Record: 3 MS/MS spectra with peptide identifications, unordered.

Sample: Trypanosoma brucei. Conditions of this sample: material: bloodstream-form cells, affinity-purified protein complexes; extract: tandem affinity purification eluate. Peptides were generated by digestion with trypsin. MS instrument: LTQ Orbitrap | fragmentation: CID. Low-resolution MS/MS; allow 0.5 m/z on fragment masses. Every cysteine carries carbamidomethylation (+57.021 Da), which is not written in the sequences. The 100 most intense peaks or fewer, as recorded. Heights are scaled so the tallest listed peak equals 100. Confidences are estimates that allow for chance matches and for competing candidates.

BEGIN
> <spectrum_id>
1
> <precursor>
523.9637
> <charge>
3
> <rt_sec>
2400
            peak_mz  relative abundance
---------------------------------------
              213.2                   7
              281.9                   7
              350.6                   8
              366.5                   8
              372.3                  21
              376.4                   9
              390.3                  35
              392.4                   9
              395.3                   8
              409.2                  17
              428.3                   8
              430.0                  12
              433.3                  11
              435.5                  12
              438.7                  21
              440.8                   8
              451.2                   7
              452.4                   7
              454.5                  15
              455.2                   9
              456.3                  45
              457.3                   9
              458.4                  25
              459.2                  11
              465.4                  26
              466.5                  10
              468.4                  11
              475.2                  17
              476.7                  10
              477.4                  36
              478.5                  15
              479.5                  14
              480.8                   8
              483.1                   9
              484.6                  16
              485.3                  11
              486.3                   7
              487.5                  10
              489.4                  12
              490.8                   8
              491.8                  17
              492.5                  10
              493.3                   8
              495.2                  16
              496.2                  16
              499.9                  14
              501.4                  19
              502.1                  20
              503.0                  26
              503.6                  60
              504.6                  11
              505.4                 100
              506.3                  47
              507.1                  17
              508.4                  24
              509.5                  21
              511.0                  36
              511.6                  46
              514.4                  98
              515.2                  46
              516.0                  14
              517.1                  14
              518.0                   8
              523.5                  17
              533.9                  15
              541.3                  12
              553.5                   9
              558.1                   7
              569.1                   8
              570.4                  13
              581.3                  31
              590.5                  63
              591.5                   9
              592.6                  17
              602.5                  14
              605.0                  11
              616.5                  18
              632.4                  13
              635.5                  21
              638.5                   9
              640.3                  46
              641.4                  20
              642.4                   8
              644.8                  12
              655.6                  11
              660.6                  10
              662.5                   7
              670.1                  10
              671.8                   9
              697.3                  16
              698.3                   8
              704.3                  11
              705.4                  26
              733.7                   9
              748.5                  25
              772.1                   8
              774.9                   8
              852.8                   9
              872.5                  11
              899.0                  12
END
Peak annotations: y3 = 390.3, y5 = 616.5, y8++ = 465.4, b2 = 213.2, b5 = 541.3, b6 = 640.3, b9++ = 477.4, b10++ = 533.9, b11++ = 590.5, b11-H2O++ = 581.3, b6 isotope = 641.4
Interpretation: IVRGDVPDTLLNTR at M+1 (0.99)
Calculated monoisotopic mass: 1567.8682 Da
Organism: Trypanosoma brucei

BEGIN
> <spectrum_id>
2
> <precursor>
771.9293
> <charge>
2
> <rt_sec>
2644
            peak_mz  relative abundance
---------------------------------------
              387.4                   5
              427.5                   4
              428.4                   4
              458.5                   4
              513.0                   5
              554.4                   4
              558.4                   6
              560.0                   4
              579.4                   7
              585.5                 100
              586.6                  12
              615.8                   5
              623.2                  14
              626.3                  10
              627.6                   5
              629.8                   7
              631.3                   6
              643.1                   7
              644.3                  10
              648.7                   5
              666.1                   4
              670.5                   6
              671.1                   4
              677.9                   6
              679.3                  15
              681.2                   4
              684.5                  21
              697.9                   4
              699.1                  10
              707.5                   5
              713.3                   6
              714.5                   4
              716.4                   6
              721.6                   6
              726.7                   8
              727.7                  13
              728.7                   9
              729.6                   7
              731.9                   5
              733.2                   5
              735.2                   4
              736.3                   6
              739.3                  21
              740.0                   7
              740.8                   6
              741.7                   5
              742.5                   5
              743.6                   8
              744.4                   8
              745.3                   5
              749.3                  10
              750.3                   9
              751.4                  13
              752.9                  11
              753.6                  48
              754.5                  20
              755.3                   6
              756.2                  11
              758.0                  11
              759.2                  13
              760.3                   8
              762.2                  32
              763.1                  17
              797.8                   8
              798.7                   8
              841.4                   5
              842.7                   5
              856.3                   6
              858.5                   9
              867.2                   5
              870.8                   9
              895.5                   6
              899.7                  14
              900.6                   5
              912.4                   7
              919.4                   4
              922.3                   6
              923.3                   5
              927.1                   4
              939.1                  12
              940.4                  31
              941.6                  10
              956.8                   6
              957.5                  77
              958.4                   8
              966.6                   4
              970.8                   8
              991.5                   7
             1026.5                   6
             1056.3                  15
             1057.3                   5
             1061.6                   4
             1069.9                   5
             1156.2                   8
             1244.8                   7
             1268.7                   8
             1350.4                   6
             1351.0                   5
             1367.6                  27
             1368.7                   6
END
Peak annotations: y3 = 387.4, y5 = 585.5, y6 = 684.5, y8 = 899.7, y9 = 970.8, y11 = 1244.8, y11++ = 623.2, y12++ = 679.3, b7 = 744.4, b8 = 858.5, b9 = 957.5, b12 = 1268.7, b13 = 1367.6, b5-H2O = 554.4, b6-NH3 = 626.3, b8-NH3 = 841.4, b9-NH3 = 940.4, precursor-H2O++ = 762.2, y5 isotope = 586.6, y8 isotope = 900.6, b9-NH3 isotope = 941.6, b9 isotope = 958.4, b13 isotope = 1368.7
Interpretation: AIICNATNVPTLVR at M+1 (0.99)
Calculated monoisotopic mass: 1540.8395 Da
Organism: Trypanosoma brucei

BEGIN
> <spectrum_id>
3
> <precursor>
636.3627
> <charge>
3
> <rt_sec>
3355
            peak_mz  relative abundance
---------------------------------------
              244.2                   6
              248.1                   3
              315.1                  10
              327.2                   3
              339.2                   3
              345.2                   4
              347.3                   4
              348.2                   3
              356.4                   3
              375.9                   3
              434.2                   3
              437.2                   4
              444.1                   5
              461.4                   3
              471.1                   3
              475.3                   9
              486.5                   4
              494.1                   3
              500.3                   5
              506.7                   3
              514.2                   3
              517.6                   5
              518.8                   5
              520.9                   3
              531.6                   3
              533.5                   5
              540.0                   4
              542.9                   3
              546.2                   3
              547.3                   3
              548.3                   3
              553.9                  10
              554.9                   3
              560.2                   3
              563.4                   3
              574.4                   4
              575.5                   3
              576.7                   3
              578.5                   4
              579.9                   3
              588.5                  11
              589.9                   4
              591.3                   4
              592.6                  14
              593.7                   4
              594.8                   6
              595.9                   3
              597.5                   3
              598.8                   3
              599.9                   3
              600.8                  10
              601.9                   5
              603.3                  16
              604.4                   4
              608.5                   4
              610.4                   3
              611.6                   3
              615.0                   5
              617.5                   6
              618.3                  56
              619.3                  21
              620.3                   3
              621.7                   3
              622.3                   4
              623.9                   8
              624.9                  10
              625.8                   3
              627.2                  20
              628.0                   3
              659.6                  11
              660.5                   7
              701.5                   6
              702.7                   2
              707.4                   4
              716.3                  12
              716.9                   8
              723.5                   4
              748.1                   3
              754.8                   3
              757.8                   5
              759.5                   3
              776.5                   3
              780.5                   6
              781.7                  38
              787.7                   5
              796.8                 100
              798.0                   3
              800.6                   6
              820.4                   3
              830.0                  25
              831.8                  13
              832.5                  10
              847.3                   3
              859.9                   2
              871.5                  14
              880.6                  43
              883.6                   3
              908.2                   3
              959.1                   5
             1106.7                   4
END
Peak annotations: y3 = 347.3, y4 = 475.3, y5 = 588.5, y6 = 701.5, y7 = 800.6, y8 = 871.5, y15++ = 796.8, y16++ = 831.8, b3 = 244.2, b4 = 315.1, b7 = 610.4, b12 = 1106.7, b12++ = 553.9, b13++ = 603.3, b15++ = 716.3, b17++ = 830.0, b18++ = 880.6, y6 isotope = 702.7
Interpretation: DGAAPPTTPNIAVLLQVTK at M+1 (0.99)
Calculated monoisotopic mass: 1905.0571 Da